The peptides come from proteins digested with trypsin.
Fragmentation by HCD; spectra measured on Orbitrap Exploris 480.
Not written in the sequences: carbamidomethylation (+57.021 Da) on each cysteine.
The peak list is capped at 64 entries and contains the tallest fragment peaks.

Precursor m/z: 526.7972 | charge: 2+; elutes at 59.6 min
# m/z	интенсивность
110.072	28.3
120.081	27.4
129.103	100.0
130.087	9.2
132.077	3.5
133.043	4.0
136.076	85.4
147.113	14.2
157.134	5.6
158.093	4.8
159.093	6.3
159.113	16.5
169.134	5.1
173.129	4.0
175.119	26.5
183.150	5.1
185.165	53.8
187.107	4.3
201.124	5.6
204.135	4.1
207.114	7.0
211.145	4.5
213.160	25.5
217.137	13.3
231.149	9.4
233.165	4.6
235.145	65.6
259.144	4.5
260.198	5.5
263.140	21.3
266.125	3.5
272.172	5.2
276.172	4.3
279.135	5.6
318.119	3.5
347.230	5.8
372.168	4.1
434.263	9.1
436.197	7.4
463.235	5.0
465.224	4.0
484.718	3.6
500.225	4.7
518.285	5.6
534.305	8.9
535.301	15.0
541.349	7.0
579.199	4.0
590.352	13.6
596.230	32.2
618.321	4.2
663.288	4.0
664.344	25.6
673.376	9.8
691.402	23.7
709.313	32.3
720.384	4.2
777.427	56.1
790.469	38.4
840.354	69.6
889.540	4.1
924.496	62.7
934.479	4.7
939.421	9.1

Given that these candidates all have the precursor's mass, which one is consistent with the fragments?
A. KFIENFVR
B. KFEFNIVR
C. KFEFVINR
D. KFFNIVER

Best fit: A
b and y ion matches: 6 for A, 4 for B, 4 for C and 4 for D.

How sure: 0.99
Fragment assignments: 120.081 is imm(F); 158.093 is y1-NH3; 175.119 is y1; 259.144 is b2-NH3; 276.172 is b2; 518.285 is precursor-NH3^2; 535.301 is y4; 664.344 is y5; 777.427 is y6; 924.496 is y7
Looks chimeric with: YVVTGVSSLK [z=2] - 147.113 is y1; 260.198 is y2; 263.140 is b2; 347.230 is y3; 434.263 is y4; 590.352 is y6; 691.402 is y7; 790.469 is y8; 889.540 is y9